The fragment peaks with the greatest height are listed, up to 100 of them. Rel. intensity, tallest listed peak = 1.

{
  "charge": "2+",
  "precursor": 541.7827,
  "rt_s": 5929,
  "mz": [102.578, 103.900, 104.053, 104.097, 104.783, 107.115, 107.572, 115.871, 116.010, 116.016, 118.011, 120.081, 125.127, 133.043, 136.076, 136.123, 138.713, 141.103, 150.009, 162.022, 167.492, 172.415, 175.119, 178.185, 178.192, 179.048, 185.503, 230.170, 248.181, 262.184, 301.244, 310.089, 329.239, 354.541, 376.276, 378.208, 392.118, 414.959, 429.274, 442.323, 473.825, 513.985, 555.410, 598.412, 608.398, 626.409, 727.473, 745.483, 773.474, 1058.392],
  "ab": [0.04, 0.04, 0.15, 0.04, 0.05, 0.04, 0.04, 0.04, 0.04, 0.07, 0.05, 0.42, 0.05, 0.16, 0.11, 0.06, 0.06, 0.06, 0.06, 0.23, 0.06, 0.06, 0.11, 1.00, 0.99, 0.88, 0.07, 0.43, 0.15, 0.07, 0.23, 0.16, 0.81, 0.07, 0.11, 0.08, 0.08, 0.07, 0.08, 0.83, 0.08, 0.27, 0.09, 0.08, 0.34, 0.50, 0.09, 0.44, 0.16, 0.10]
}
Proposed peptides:
1) [+229.1629]-VIPSFMC[+57.0215] (0.98)
Molecular formula: C46[13C]4H80N9[15N]O12S2
Calculated monoisotopic mass: 1081.5503 Da
Mass error: +0.5 ppm
Species: Homo sapiens
Observed mass: 1081.551 Da
Specificity: one end was not made by the enzyme
Annotation: Imm-M at 104.053, Imm-F at 120.081, Imm-C(cam) at 133.043, y1 at 179.048, intact tag at 230.170, a1 at 301.244, y2 at 310.089, b1 at 329.239, b2 at 442.323, a4 at 598.412, b4-H2O at 608.398, b4 at 626.409, a5 at 745.483, b5 at 773.474

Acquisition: Taxon: Homo sapiens. The digest was prepared with trypsin. For these measurements the instrument was Q Exactive and fragmentation was done by HCD.